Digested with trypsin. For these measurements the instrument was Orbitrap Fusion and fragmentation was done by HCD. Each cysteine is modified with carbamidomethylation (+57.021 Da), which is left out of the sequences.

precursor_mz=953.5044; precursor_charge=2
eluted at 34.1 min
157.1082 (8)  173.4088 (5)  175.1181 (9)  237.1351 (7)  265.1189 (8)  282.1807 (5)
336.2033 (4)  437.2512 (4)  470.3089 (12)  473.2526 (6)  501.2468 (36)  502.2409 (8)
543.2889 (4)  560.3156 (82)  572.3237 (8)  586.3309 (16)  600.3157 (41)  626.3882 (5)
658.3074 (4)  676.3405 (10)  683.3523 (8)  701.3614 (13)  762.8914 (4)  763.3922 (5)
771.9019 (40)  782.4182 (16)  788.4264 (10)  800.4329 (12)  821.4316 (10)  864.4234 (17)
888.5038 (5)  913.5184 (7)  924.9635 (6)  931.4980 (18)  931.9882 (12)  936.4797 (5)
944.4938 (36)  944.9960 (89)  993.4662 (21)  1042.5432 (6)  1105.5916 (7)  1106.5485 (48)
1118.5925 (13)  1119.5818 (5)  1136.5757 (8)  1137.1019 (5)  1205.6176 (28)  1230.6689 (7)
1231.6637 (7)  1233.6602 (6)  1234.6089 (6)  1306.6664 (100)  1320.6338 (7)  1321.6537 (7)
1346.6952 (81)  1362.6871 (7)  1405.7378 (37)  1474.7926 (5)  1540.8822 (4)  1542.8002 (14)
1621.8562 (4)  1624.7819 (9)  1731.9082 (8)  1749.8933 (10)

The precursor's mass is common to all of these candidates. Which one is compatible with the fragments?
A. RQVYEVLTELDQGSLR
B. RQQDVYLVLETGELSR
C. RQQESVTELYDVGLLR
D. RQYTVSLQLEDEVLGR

Answer: A (RQVYEVLTELDQGSLR). b and y ions with a match: 12 for A, 4 for B, 5 for C and 5 for D.

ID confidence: 99%
Assignments:
- y1-H2O, 157.11
- y1, 175.12
- y9-NH3++, 501.25
- y5-NH3, 543.29
- y5, 560.32
- y6-NH3, 658.31
- b5, 676.34
- y7, 788.43
- b7, 888.50
- parent-H2O++, 944.49
- parent-NH3++, 945.00
- b9, 1118.59
- y11, 1230.67
- b10, 1231.66
- b11, 1346.70
- y14, 1621.86
- b15, 1731.91
- y15, 1749.89
Likely interfering peptide: TYVHVTVLEYDSGGPLR [z=2] - b2 265.12, y6 586.33, b5 600.32, b6 701.36, b7 800.43, y8 864.42, b8 913.52, y9 993.47, y10 1106.55, b10 1205.62, y12 1306.67, y13 1405.74, y14 1542.80